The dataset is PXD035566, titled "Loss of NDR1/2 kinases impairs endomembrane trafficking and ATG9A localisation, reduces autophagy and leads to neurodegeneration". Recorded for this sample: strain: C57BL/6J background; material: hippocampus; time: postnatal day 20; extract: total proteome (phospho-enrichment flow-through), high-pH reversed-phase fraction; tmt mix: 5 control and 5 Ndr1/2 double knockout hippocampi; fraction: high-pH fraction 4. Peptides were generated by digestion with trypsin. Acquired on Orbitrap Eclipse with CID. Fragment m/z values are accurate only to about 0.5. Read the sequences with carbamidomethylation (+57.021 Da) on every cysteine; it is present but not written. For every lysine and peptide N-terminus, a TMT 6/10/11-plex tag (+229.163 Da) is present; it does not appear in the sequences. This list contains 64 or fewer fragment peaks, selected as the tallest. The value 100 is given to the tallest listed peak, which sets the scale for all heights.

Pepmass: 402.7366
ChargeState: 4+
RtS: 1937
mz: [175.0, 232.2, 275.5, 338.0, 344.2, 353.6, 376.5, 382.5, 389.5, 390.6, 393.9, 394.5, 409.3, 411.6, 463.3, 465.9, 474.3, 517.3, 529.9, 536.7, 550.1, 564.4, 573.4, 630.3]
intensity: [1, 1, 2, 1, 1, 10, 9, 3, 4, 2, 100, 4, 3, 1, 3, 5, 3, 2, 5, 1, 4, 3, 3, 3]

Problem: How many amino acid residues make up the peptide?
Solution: Peptide length = 10 residues.

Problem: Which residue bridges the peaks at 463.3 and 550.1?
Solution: Spacing 86.8 -> serine (S), residue mass 87.0.

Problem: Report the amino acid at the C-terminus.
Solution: K (lysine).

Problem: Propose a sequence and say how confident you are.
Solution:
  HHLEALQSSK (98%)

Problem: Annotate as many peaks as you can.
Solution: 353.6 is b7(3+); 376.5 is y1 or b8-18(3+); 409.3 is b5(2+); 463.3 is y2; 465.9 is b6(2+); 529.9 is b7(2+); 550.1 is y3; 564.4 is b8-18(2+); 573.4 is b8(2+)

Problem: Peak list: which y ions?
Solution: y2 and y3.